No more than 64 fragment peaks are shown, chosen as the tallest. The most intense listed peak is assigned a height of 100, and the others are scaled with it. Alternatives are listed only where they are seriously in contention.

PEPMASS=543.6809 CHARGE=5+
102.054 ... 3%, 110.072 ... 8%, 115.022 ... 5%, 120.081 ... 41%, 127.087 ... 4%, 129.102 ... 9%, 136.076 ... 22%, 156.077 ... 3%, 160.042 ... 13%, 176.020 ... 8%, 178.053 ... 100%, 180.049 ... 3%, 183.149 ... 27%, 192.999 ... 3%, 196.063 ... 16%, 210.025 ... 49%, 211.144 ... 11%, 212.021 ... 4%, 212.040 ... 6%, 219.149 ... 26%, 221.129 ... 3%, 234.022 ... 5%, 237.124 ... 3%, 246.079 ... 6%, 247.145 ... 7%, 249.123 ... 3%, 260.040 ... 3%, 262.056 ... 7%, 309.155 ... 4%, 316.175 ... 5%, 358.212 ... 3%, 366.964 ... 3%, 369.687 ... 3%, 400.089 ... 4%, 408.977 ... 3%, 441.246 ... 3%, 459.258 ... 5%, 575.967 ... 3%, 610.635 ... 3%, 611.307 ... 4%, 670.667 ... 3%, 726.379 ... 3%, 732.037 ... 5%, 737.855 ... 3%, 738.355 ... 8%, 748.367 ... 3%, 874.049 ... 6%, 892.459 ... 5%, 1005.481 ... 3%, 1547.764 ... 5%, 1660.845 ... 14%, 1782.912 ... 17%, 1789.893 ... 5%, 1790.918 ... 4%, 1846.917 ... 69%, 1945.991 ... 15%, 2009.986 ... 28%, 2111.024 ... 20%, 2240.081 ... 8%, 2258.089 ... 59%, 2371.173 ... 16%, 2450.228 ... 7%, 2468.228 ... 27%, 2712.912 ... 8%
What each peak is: 1846.917 = y15, 2258.089 = y18, 120.081 = immonium F, 2009.986 = y16, 183.149 = internal-PI-CO, 2468.228 = y20, 219.149 = a2, 136.076 = immonium Y, 2111.024 = y17, 1782.912 = y15-CH4SO, 2371.173 = y19, 1945.991 = y16-CH4SO, 1660.845 = y13, 211.144 = internal-PI, 2240.081 = y18-H2O, 247.145 = b2, 2450.228 = y20-H2O, 1789.893 = y14, 1547.764 = y12, 459.258 = internal-PIFT, 221.129 = internal-FT-CO, 670.667 = y16³⁺, 726.379 = b12²⁺, 358.212 = internal-PIF, 102.054 = immonium E, 249.123 = internal-FT, 1005.481 = y16²⁺
Sequence: FVPIFTYGELQRM[+15.9949]QEKERNKGQ
Certainty: 0.90
PTMs: oxidation on M13 | Molecular formula: C120H188N34O36S | Matched intensity: 57% | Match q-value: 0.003 | Protein match: Promotilin (MLN, P12872) | Protein positions: 26-47 | Observed mass: 2713.368 Da | Residues whose order the peaks leave open: F1-V2, Q11-R12, M13-Q22

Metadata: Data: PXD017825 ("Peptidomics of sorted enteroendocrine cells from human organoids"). Derived from Homo sapiens. Prep note: protease digestion skipped. Instrument of acquisition: Q Exactive.